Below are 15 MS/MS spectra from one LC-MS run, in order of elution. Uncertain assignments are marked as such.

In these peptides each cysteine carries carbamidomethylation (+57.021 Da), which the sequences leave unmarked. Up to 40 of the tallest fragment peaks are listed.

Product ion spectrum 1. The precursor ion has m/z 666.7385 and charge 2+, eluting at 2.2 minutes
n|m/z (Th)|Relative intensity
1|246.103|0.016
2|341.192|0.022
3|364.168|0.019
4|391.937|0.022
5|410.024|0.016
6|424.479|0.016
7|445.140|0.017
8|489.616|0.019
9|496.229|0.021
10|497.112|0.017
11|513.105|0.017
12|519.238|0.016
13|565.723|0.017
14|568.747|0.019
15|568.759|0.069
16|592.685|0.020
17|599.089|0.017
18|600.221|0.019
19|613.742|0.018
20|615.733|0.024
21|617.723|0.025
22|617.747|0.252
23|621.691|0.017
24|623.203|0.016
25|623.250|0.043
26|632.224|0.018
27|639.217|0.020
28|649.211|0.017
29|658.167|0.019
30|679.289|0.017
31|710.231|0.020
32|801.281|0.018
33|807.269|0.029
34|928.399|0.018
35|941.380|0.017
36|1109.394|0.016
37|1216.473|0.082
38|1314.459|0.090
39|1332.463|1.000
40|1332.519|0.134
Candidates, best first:
  S[Phospho]HSGSSSPSPS[Phospho]R (low)
  S[Phospho]HSGSSSPS[Phospho]PSR (very low)
Same sequence; the site is what is uncertain.
Assignments, taking the likeliest candidate: 623.250 (y(5)+); 941.380 (y(9)+); 807.269 (b(8)+); 341.192 (y(3)-H3PO4+); 617.747 (prec-H3PO4++); 1332.463 (prec+)

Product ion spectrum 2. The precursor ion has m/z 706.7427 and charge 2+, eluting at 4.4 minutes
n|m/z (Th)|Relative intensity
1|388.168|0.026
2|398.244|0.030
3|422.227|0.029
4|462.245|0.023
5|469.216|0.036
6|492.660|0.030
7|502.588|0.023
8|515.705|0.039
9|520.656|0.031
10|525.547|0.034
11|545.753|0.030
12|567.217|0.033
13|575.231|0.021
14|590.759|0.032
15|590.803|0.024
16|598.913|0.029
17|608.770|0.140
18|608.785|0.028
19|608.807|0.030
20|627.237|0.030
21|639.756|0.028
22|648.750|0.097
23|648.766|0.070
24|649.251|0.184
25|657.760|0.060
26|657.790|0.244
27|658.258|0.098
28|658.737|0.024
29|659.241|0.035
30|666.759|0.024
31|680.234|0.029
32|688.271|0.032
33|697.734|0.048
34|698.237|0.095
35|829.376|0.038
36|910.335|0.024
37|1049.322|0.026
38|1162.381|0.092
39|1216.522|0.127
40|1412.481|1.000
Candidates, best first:
  YSHS[Phospho]GSSS[Phospho]PDTK (very low)
  YSHS[Phospho]GSSSPDT[Phospho]K (very low)
  YSHSGSS[Phospho]S[Phospho]PDTK (very low)
  YSHSGS[Phospho]SS[Phospho]PDTK (very low)
Same sequence; the site is what is uncertain.
Assignments, taking the likeliest candidate: 627.237 (y(5)+); 1162.381 (y(10)+); 388.168 (b(3)+ +YSH); 688.271 (b(7)-H3PO4+); 657.760 (prec-H3PO4++); 697.734 (prec-H2O++); 698.237 (prec-NH3++); 1412.481 (prec+)

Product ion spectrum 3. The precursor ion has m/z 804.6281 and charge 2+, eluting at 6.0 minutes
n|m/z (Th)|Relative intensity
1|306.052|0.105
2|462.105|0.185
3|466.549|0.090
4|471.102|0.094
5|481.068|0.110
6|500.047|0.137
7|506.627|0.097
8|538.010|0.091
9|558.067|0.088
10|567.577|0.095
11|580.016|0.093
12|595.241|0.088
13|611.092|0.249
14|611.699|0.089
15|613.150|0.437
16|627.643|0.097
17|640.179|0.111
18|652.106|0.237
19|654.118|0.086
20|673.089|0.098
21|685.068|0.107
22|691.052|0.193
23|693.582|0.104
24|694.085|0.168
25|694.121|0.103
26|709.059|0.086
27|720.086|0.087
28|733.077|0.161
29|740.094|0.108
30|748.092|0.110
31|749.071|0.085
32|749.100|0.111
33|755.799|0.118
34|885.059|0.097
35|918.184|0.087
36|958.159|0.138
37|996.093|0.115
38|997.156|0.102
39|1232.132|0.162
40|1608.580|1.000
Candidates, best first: unidentified

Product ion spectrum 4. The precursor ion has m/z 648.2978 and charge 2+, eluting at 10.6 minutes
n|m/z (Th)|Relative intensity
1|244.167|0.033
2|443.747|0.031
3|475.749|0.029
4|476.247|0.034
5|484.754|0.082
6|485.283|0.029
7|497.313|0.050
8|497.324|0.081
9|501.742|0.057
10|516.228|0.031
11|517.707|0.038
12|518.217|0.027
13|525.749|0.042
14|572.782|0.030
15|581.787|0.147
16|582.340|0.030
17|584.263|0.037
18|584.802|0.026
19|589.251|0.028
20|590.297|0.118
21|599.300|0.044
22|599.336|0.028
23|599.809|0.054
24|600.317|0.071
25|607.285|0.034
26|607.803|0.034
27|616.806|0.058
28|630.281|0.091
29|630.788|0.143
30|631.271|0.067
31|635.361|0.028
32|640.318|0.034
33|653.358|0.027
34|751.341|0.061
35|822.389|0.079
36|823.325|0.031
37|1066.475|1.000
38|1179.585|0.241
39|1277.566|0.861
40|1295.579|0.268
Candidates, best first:
  QTPM[Oxidation]ASS[Phospho]PRPK (fairly high)
  QTPM[Oxidation]AS[Phospho]SPRPK (very low)
Same sequence; the site is what is uncertain.
Molecular formula: C50H87N16O20PS
Calculated monoisotopic mass: 1294.5741 Da
Mass error: +5.4 ppm
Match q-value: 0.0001
Residues whose order the peaks leave open: P3-M4, S6-S7, P8-R9, P10-K11
Assignments, taking the likeliest candidate: 244.167 (y(2)+ +PK); 497.324 (y(4)+ +PR); 751.341 (y(6)+ +SS[Phospho]); 822.389 (y(7)+ +A); 1066.475 (y(9)+ +PM[Oxidation]); 584.263 (y(10)++ +T); 484.754 (y(9)-H3PO4++); 517.707 (b(9)-H2O++); 599.300 (prec-H3PO4++); 1295.579 (prec+)

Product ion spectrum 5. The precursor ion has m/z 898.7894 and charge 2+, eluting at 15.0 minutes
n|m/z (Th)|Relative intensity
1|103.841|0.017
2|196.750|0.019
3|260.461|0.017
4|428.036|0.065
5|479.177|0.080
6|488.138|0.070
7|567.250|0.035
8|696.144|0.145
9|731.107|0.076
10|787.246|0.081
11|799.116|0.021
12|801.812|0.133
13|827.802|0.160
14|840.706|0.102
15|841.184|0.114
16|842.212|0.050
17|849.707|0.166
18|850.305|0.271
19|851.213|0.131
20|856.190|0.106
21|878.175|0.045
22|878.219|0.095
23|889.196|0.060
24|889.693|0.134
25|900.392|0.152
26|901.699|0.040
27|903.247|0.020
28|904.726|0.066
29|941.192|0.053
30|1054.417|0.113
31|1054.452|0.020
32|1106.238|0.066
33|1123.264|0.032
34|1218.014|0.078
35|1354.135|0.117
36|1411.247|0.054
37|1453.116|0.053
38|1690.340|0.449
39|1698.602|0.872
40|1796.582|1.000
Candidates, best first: not identified

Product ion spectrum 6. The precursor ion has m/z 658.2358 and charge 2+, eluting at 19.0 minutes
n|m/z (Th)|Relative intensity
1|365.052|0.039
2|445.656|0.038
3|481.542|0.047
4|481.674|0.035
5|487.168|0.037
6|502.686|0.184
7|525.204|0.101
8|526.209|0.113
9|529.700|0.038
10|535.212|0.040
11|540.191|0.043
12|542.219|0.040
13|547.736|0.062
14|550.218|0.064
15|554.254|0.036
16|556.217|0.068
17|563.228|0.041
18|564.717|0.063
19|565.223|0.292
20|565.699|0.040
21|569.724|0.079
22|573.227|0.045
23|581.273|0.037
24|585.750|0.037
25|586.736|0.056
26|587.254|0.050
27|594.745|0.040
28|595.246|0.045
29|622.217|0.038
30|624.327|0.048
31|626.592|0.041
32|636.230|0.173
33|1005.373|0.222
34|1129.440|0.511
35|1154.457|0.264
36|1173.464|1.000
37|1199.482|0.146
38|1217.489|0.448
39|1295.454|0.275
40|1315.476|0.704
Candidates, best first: unidentified

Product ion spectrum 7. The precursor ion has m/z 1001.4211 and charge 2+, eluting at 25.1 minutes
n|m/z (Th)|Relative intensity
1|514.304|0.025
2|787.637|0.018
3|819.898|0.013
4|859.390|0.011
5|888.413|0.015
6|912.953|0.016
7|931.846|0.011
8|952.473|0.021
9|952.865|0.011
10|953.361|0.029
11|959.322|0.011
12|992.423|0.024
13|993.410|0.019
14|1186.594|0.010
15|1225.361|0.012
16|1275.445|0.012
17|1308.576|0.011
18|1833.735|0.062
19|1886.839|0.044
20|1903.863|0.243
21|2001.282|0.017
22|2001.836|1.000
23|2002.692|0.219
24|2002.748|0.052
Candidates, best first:
  APS[Phospho]DSSLGTPS[Phospho]DGRPELR (very low)
  APSDS[Phospho]SLGTPS[Phospho]DGRPELR (very low)
  APSDSS[Phospho]LGTPS[Phospho]DGRPELR (very low)
  APSDSSLGT[Phospho]PS[Phospho]DGRPELR (very low)
Same sequence; the site is what is uncertain.
Assignments, taking the likeliest candidate: 514.304 (y(4)+); 1833.735 (y(16)+); 993.410 (b(10)+); 992.423 (prec-H2O++); 2001.836 (prec+)

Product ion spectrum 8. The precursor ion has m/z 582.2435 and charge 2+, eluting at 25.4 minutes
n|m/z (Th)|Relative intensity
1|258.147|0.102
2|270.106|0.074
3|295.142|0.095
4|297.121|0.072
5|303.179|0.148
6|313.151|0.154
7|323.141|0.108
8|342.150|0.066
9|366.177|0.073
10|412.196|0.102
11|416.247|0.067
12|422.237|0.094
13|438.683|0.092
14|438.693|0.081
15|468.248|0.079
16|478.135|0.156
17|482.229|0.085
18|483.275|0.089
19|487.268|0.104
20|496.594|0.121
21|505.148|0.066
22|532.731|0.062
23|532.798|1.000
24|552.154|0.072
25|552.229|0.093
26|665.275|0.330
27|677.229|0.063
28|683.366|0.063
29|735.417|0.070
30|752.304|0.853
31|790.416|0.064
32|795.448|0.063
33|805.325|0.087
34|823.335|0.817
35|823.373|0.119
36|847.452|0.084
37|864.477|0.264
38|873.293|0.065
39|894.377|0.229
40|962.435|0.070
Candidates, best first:
  [Gln->pyro-Glu]-QASAASY[Phospho]FQK (high)
Molecular formula: C49H71N12O19P
Calculated monoisotopic mass: 1162.4696 Da
Mass error: +2.4 ppm
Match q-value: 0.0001
Residues whose order the peaks leave open: Q1-S3, F8-K10
Assignments: 422.237 (y(3)+ +FQK); 665.275 (y(4)+ +Y[Phospho]); 752.304 (y(5)+ +S); 823.335 (y(6)+ +A); 894.377 (y(7)+ +A); 270.106 (b(3)+ +[Gln->pyro-Glu]-QAS); 258.147 (y(2)-NH3+); 805.325 (y(6)-H2O+); 438.683 (y(7)-H2O++); 323.141 (b(4)-H2O+); 478.135 (int(SY[Phospho]F))

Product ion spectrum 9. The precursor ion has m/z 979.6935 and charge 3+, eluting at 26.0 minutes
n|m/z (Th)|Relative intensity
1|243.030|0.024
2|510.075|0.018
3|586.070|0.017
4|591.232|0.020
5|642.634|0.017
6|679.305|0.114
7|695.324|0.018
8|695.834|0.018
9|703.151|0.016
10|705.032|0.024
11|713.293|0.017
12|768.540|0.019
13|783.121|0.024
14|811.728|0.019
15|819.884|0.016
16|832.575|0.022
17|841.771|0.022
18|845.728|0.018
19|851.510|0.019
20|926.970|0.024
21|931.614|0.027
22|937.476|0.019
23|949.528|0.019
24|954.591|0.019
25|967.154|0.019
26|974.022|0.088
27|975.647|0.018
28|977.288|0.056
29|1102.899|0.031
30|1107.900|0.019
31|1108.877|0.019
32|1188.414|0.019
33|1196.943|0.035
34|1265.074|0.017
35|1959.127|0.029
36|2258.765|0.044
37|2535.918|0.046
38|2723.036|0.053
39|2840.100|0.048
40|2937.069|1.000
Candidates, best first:
  DTSENADGQSDENKDDY[Phospho]T[Phospho]IPDEYR (very low)
  DTSENADGQS[Phospho]DENKDDY[Phospho]TIPDEYR (very low)
  DTSENADGQS[Phospho]DENKDDYT[Phospho]IPDEYR (very low)
Same sequence; the site is what is uncertain.
Assignments, taking the likeliest candidate: 679.305 (y(5)+); 1102.899 (y(17)++); 2258.765 (b(19)+); 974.022 (prec-NH3+++); 2937.069 (prec+)

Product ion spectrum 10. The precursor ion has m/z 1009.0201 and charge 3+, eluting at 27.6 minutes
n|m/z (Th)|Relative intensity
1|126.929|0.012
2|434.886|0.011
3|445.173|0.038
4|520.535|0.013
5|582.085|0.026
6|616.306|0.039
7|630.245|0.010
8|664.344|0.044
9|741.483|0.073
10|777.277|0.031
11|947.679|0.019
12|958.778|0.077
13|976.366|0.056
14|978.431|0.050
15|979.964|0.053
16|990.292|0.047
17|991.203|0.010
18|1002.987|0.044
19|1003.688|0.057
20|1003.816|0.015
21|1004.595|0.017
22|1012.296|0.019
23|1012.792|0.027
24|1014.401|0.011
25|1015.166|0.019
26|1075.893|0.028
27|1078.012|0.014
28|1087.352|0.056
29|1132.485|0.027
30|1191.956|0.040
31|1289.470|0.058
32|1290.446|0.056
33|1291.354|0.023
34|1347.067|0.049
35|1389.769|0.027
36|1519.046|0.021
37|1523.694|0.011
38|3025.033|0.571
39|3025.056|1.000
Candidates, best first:
  EGM[Oxidation]NPS[Phospho]YDEYADSDEDQHDAY[Phospho]LER (very low)
  EGM[Oxidation]NPS[Phospho]YDEY[Phospho]ADSDEDQHDAYLER (very low)
  EGM[Oxidation]NPSY[Phospho]DEYADSDEDQHDAY[Phospho]LER (very low)
  EGM[Oxidation]NPSY[Phospho]DEY[Phospho]ADSDEDQHDAYLER (very low)
Same sequence; the site is what is uncertain.
Assignments, taking the likeliest candidate: 1075.893 (y(17)++); 1289.470 (y(20)++ +PS[Phospho]Y); 990.292 (b(8)+); 1191.956 (y(19)-H3PO4++); 777.277 (b(7)-H3PO4+); 976.366 (prec-H3PO4+++); 3025.033 (prec+)

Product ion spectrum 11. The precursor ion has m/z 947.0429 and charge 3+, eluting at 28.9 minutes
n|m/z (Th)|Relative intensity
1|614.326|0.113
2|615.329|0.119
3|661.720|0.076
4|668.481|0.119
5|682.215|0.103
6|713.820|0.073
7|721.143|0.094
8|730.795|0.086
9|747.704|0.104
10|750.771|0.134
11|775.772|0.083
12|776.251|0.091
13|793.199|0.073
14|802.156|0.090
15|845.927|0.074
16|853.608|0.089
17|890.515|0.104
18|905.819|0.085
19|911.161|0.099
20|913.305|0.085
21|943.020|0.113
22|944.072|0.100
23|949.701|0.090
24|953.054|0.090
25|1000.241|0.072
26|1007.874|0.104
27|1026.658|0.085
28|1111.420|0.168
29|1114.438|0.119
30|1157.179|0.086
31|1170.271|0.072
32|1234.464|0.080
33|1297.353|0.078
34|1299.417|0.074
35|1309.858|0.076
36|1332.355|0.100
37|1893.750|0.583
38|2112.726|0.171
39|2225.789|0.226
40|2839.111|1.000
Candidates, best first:
  S[Phospho]QTTTERDS[Phospho]DTDVEEEELPVENR (very low)
  S[Phospho]QTTTERDSDT[Phospho]DVEEEELPVENR (very low)
  S[Phospho]QTTT[Phospho]ERDSDTDVEEEELPVENR (very low)
  S[Phospho]QTT[Phospho]TERDSDTDVEEEELPVENR (very low)
Same sequence; the site is what is uncertain.
Assignments, taking the likeliest candidate: 614.326 (y(5)+); 2112.726 (b(17)+); 2225.789 (b(18)+ +L); 1007.874 (b(17)-H3PO4++); 2839.111 (prec+)

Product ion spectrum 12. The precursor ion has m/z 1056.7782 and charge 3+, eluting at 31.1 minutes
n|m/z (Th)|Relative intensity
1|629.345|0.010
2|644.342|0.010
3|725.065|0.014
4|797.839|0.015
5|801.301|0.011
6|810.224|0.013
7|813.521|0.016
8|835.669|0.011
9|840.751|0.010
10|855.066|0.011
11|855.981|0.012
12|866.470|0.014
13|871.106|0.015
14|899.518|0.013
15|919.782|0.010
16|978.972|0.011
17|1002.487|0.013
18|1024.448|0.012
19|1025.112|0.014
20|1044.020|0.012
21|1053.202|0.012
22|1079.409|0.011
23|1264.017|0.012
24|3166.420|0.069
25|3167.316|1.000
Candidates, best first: unknown

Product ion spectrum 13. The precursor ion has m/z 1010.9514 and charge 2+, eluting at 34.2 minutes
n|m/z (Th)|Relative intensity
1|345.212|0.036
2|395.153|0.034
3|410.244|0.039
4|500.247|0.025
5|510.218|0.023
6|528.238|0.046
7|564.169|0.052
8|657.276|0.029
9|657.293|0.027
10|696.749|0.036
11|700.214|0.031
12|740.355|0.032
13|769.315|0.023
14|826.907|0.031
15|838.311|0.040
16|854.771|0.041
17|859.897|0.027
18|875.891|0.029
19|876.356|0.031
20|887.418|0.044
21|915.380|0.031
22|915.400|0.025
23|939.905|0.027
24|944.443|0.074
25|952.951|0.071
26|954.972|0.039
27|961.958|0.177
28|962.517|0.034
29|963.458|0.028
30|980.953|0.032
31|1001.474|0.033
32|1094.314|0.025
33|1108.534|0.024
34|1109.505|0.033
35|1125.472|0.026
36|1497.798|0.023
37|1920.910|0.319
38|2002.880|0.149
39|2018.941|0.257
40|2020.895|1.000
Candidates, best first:
  AAEAGGAEEQYGFLTT[Phospho]PTK (medium)
  AAEAGGAEEQYGFLT[Phospho]TPTK (very low)
Same sequence; the site is what is uncertain.
Assignments, taking the likeliest candidate: 345.212 (y(3)+ +PTK); 740.355 (y(6)+ +LTT[Phospho]); 887.418 (y(7)+ +F); 944.443 (y(8)+ +G); 939.905 (y(17)++); 528.238 (b(7)+); 657.276 (b(8)+ +E); 500.247 (a(7)+); 961.958 (prec-H3PO4++)

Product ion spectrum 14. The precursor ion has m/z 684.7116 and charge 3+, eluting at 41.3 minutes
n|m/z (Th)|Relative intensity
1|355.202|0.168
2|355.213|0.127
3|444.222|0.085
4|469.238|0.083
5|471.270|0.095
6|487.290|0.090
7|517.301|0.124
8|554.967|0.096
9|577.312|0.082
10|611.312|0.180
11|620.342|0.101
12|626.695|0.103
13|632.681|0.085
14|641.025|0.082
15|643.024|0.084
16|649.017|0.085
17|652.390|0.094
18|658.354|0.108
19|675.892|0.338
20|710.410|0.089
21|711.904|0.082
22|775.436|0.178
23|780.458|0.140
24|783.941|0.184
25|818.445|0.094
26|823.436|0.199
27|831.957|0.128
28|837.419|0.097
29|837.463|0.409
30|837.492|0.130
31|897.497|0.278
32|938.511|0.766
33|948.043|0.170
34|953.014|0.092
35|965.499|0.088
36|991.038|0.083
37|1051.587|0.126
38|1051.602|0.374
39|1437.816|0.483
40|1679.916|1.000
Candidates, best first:
  EILEQLLEAIVVATNPSGR (low)
Assignments: 711.904 (y(14)-NH3++); 775.436 (y(15)-H2O++); 1679.916 (y(16)-NH3+)

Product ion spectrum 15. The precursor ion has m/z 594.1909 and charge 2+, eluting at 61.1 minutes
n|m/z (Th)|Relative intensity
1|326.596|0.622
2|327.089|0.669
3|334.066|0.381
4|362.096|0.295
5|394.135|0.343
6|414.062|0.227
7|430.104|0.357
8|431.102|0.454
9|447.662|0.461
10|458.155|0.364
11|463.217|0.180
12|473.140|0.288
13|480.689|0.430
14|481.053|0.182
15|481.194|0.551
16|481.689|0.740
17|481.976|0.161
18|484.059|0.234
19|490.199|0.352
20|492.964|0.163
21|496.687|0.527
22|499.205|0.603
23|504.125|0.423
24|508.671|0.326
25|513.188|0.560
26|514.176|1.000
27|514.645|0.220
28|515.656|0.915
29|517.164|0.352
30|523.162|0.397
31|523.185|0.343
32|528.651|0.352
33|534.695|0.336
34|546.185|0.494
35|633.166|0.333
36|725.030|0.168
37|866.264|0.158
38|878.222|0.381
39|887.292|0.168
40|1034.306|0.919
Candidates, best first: unidentified

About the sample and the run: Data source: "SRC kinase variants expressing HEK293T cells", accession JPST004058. Biological source: Homo sapiens. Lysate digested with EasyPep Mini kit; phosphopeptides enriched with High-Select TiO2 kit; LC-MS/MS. Experimental condition: strain: HEK293T; material: cell lysate; extract: TiO2 phosphopeptide enrichment. Enzyme: trypsin.